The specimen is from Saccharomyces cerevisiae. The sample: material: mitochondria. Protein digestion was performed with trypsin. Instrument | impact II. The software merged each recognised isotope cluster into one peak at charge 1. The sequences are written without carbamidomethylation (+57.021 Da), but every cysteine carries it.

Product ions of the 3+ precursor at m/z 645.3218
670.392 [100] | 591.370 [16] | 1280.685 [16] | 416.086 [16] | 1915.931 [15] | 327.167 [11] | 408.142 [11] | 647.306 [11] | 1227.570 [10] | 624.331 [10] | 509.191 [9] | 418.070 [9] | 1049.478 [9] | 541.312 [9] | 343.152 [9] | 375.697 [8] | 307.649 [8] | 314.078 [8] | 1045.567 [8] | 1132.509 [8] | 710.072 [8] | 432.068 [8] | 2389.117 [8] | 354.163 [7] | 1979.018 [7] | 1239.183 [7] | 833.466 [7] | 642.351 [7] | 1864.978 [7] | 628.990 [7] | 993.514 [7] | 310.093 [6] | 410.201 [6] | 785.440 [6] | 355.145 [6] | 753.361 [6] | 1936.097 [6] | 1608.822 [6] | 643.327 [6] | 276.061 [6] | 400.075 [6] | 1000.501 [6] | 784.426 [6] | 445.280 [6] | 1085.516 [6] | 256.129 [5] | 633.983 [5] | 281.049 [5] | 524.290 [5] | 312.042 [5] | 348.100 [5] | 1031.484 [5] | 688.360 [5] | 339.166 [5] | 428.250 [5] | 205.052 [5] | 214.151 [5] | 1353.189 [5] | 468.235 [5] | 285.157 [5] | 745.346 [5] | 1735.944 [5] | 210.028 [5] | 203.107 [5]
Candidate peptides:
#1 GPTATITYEDTNPQQVAK | good, 90%
Share of listed intensity explained: 36%; Bonds covered: 8 of 17; Protein's organism: Saccharomyces cerevisiae; Observed mass: 1932.944 Da; Stretches of unproven order: G1-T3, T5-T7, Y8-E9, P13-Q14, Q15-K18
Fragment ions:
  445.280 y4+
  670.392 y6+
  784.426 y7+
  1000.501 y9+
  256.129 b3+
  327.167 b4+
  642.351 b7+
  1049.478 b10+
  428.250 y4-NH3+
  410.201 b5-H2O+
  624.331 b7-H2O+
  1031.484 b10-H2O+
  1132.509 b11-H2O+
  408.142 int YED
  509.191 int TYED